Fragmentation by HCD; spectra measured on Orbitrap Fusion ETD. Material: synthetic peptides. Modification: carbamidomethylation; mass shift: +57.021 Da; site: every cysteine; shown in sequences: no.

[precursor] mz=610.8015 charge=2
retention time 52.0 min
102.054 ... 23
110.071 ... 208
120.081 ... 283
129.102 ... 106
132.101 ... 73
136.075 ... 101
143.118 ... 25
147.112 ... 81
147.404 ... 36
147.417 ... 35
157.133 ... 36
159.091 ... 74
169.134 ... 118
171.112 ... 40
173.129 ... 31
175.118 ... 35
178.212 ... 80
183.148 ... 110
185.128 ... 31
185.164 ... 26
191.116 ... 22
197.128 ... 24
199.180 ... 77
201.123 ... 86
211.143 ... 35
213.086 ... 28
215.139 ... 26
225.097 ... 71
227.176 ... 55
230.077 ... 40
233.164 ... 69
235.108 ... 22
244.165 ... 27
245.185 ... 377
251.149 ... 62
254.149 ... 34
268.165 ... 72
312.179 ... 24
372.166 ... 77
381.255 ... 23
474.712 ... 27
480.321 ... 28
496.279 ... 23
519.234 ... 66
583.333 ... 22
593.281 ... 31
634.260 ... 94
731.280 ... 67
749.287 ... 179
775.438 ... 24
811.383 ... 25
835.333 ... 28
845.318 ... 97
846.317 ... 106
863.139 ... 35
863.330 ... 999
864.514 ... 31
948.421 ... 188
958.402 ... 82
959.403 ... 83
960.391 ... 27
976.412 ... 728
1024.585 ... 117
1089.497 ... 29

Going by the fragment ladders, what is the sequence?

The 2+ precursor at m/z 610.8015 corresponds to a neutral mass of 1219.588 Da.

Reading from the N-terminal end, the b series starts at a proton (1.007):
b2 225.097: +224.090 = a gap (could be H + S, in either order)
b3 372.166: +147.069 = F
b4 519.234: +147.068 = F
b5 634.260: +115.026 = D
b6 749.287: +115.027 = D
b7 863.330: +114.043 = N
b8 976.412: +113.082 = L/I
b9 1089.497: +113.085 = L/I
Last b -> MH+ - H2O (whole peptide): 113.09 = L/I

That gives (224.090 Da)FFDDNLLL; these steps do not settle the rest. Leu and Ile weigh the same, so both are written L.

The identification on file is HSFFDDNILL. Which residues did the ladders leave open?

HS accounts for the 224.090 gap (calc. 224.091).
Its calculated mass is 1219.587 Da, and the precursor gives 1219.588.

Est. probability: 99%
Annotated peaks: Imm-H (110.071), Imm-F (120.081), y1 (132.101), b2 (225.097), y2-H2O (227.176), int(DN) (230.077), int(SF) (235.108), y2 (245.185), b3 (372.166), b4 (519.234), b5 (634.260), b6-H2O (731.280), b6 (749.287), a7 (835.333), b7-H2O (845.318), b7 (863.330), a8 (948.421), b8-H2O (958.402), b8-H2O isotope (959.403), b8-H2O 2nd isotope (960.391), b8 (976.412), b9 (1089.497)